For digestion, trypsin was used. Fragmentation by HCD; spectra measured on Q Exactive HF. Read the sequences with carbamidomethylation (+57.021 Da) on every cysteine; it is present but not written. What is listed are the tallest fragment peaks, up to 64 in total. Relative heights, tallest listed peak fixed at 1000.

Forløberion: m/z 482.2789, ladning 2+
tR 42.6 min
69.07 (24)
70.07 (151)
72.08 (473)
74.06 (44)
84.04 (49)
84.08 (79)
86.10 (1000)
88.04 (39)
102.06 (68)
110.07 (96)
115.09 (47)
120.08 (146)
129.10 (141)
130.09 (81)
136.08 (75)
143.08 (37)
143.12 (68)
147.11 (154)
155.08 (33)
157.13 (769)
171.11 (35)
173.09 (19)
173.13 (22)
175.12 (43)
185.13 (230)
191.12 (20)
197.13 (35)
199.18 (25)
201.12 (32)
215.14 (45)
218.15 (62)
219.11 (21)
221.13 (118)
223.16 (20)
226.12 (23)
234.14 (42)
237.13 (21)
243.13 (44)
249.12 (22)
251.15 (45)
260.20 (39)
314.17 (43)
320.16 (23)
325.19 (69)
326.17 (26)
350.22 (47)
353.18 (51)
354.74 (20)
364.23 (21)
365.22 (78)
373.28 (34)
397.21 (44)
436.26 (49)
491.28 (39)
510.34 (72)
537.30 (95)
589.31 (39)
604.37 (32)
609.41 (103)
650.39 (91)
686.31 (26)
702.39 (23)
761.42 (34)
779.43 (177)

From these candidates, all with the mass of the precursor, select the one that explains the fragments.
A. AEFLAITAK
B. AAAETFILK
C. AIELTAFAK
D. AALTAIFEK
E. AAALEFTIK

Option: C; peptide: AIELTAFAK. Tally of matched b and y ions: 2 for A, 4 for B, 9 for C, 2 for D and 3 for E.

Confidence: secure, 99%
Ion assignments: 74.06 is T immonium, 84.04 is E-H2O immonium, 84.08 is K-NH3 immonium, 86.10 is L/I immonium, 102.06 is E immonium, 120.08 is F immonium, 129.10 is y1-H2O, 130.09 is y1-NH3, 147.11 is y1, 155.08 is internal TA-H2O, 157.13 is a2, 173.09 is internal TA, 185.13 is b2, 191.12 is internal AF-CO, 197.13 is internal LT-H2O, 201.12 is y2-NH3, 215.14 is internal LT, 218.15 is y2, 219.11 is internal AF, 243.13 is internal IE, 314.17 is b3, 320.16 is internal TAF, 365.22 is y3, 436.26 is y4, 537.30 is y5, 650.39 is y6, 761.42 is y7-H2O, 779.43 is y7